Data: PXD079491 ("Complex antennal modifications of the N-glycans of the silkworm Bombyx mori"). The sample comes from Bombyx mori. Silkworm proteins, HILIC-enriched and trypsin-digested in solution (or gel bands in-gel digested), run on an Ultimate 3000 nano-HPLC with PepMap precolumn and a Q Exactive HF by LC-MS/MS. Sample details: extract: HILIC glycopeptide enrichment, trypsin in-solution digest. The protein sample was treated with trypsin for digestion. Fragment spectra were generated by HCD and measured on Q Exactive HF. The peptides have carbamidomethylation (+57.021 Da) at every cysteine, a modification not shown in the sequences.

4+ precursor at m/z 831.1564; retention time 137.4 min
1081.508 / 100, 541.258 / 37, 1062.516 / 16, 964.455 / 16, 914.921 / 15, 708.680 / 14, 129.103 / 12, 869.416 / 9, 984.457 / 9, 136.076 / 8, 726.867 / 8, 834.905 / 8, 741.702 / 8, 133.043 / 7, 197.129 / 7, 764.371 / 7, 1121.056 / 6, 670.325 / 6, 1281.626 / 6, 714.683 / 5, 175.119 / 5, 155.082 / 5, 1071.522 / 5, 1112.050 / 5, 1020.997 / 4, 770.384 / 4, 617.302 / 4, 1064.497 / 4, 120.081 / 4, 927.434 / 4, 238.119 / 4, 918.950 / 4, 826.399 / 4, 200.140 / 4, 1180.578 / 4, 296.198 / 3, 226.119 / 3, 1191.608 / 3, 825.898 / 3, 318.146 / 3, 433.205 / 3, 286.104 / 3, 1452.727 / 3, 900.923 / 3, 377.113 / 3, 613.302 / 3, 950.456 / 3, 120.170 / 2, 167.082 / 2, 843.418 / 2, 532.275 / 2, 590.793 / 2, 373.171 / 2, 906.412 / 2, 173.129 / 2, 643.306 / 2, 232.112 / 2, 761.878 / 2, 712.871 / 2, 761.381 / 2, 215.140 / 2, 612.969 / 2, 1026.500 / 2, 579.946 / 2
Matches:
- AKDFAEINHGQQISECVITVPGYFNQAER: high, 99%
PTMs: only the fixed ones; Formula: C145H221N41O47S; Monoisotopic mass: 3320.5884 Da; Error: +2.4 ppm; Matched intensity: 77%; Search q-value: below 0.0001; Protein match: Hypoxia up-regulated protein 1 (101746297, A0A1L6UW57); Species: Bombyx mori; Neutral mass: 3320.596 Da
Peaks accounted for:
mz,ion
1081.508,y9
541.258,y9++
1062.516,b19-H2O++
964.455,b17++
914.921,b16++
984.457,y8
136.076,immonium Y
726.867,b13++
834.905,b15++
133.043,immonium C(cam)
197.129,int VP
764.371,y6
1121.056,b20++
670.325,b12++
1281.626,y11
714.683,b19+++
175.119,y1
155.082,int PG
1071.522,b19++
1112.050,b20-H2O++
1020.997,b18++
770.384,b14++
617.302,y5
120.081,immonium F
927.434,y7
826.399,b15-NH3++
200.140,b2
1180.578,y10
825.898,b15-H2O++
318.146,int PGY
1452.727,b13
377.113,int SEC
590.793,y10++
906.412,b16-NH3++
643.306,b17+++
761.878,b14-H2O++ isotope
761.381,b14-H2O++
215.140,int IT
1026.500,b9